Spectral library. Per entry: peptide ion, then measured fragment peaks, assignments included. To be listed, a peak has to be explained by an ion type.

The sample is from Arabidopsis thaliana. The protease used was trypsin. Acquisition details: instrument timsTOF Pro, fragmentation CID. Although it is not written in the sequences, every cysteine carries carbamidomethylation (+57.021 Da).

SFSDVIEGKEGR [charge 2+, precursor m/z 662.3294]
232.143; 6.59 <y2>
300.158; 3.76 <IEG internal>
322.141; 4.79 <b3>
350.138; 5.46 <FSD internal>
361.188; 4.95 <y3>
394.721; 2.94 <y7 2+>
419.161; 16.89 <b4-H2O>
437.171; 19.68 <b4>
444.216; 3.20 <EGKE internal>
449.209; 5.62 <FSDV internal>
489.283; 14.69 <y4>
518.236; 17.36 <b5-H2O>
536.240; 7.98 <b5>
618.820; 13.50 <y11 2+>
653.338; 9.01 <precursor-H2O 2+>
675.353; 100.00 <y6>
771.409; 5.05 <y7-NH3>
887.504; 22.97 <y8>
1002.525; 27.00 <y9>
1089.569; 18.29 <y10>
1323.668; 86.96 <precursor>
How sure: 99%